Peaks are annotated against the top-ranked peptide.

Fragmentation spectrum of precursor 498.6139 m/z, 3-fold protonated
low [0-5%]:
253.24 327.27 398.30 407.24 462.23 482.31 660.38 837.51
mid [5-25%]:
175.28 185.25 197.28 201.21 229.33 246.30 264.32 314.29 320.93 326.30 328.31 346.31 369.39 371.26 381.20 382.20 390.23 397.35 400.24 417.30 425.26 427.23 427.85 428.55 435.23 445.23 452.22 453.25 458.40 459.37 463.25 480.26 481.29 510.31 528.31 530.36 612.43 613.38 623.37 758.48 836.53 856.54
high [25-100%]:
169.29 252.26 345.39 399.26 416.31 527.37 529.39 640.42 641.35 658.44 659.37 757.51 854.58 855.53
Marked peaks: 175.28 is y1, 246.30 is y2, 252.26 is b2, 264.32 is b4++, 328.31 is y3-NH3, 345.39 is y3, 369.39 is b6++, 371.26 is a3, 381.20 is b3-H2O, 399.26 is b3, 400.24 is b3 isotope, 427.85 is y8++, 458.40 is y4, 459.37 is y4 isotope, 527.37 is b4, 528.31 is b4 isotope, 529.39 is y5, 530.36 is y5 isotope, 612.43 is a5, 623.37 is b5-NH3, 640.42 is b5, 641.35 is b5 isotope, 658.44 is y6, 659.37 is y6 isotope, 757.51 is y7, 758.48 is y7 isotope, 836.53 is b7, 854.58 is y8, 855.53 is y8 isotope
Top candidate: HNFQIPVEAIVAR
Match probability: 0.99
Chemical formula: C68H108N20O18 | Calculated monoisotopic mass: 1492.8150 Da | Mass error: +3.2 ppm | Bonds covered: 11 of 12 | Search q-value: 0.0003 | Protein: Uncharacterized protein (Tb09.160.0760, Q38FW3) | Taxon: Trypanosoma brucei | Residues whose order the peaks leave open: H1-N2

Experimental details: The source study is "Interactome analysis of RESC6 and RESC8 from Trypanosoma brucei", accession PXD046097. Species: Trypanosoma brucei. Protease: trypsin. Acquisition: HCD on Orbitrap Fusion Lumos. Fragments were measured at unit resolution, so match them within 0.5 m/z.